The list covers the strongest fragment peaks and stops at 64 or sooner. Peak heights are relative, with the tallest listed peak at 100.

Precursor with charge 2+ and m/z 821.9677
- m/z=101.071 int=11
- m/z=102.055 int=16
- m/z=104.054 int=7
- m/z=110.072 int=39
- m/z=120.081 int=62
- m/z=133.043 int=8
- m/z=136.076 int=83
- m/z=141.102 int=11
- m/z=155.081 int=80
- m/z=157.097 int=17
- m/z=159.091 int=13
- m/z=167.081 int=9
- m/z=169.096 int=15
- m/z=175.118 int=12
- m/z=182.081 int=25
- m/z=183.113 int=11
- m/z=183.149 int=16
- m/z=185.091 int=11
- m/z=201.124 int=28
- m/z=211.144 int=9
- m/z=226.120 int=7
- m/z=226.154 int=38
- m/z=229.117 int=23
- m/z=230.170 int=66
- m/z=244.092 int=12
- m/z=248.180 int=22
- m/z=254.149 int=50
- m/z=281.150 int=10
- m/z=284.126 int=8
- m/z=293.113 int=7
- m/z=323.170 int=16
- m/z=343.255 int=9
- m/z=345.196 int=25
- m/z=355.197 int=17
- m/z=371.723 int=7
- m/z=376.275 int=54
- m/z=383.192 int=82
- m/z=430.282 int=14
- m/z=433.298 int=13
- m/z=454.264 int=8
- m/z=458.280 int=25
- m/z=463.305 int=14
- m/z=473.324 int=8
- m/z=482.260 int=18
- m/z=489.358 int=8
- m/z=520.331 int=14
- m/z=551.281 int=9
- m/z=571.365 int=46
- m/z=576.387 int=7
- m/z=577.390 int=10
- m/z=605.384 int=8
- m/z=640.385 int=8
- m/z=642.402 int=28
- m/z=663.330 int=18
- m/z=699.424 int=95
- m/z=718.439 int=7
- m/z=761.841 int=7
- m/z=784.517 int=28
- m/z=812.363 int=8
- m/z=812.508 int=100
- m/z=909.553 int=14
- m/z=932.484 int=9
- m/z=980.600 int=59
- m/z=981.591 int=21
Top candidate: (tmt)-DLLAGLPAPGVEVY
How sure: 0.99
Also possible: n/a
Modifications: a TMT 6/10/11-plex tag on the N-terminus | Precursor error: +1.7 ppm | Bonds covered: 10 of 13 | Protein: Phosphatidylcholine-sterol acyltransferase (SLC12A4, A0A8C0SJ23) | Measured neutral mass: 1641.921 Da
Fragment assignments: immonium E = 102.06; immonium Y = 136.08; y1 = 182.08; internal APG = 226.12; whole tag = 230.17; internal PGV = 254.15; y2 = 281.15; internal PAPG = 323.17; b1 = 345.20; internal PGVE = 383.19; a2 = 430.28; b2 = 458.28; internal PGVEV = 482.26; internal PAPGVE = 551.28; b3 = 571.37; b4 = 642.40; y6 = 663.33; b5 = 699.42; a6 = 784.52; b6 = 812.51; b7 = 909.55; b8 = 980.60

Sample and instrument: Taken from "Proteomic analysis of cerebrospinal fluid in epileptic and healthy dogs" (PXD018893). Organism(s): Canis lupus familiaris. Cerebrospinal fluid proteomes of healthy dogs, dogs with idiopathic epilepsy with or without antiepileptic medication, and dogs with seizures due to structural brain abnormalities were compared. Individual samples were TMT-labelled and multiplexed with a pooled internal standard. Conditions of this sample: material: cerebrospinal fluid. The digesting enzyme was trypsin. The instrument was Q Exactive Plus.